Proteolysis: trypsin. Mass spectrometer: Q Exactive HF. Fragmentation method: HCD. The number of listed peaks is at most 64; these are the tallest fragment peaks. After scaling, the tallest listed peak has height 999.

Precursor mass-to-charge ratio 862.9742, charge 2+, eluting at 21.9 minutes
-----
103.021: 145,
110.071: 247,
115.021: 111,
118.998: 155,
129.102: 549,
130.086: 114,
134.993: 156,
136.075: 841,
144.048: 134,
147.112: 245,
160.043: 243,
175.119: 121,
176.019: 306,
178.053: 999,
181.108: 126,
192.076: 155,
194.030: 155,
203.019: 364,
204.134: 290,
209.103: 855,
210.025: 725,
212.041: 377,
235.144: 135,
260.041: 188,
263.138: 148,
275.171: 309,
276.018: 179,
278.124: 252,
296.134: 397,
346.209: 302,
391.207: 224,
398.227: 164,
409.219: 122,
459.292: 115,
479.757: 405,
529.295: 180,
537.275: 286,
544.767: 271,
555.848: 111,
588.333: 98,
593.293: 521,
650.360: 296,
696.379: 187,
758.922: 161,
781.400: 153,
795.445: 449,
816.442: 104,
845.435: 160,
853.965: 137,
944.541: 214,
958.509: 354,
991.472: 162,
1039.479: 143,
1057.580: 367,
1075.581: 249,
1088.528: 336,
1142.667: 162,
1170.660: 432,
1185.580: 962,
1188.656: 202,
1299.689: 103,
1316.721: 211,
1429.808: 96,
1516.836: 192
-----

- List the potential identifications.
  AHSIQIMKVEEIAAGK [near certain]

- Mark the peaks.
  - 110.071: H immonium
- 129.102: y1-H2O
- 130.086: y1-NH3
- 147.112: y1
- 181.108: a2
- 204.134: y2
- 209.103: b2
- 275.171: y3
- 278.124: b3-H2O
- 296.134: b3
- 346.209: y4
- 391.207: b4-H2O
- 409.219: b4
- 459.292: y5
- 537.275: b5
- 588.333: y6
- 650.360: b6
- 758.922: y14++
- 781.400: b7
- 816.442: y8
- 853.965: precursor-H2O++
- 944.541: y9
- 1075.581: y10
- 1170.660: y11-H2O
- 1188.656: y11
- 1299.689: y12-NH3
- 1316.721: y12
- 1429.808: y13
- 1516.836: y14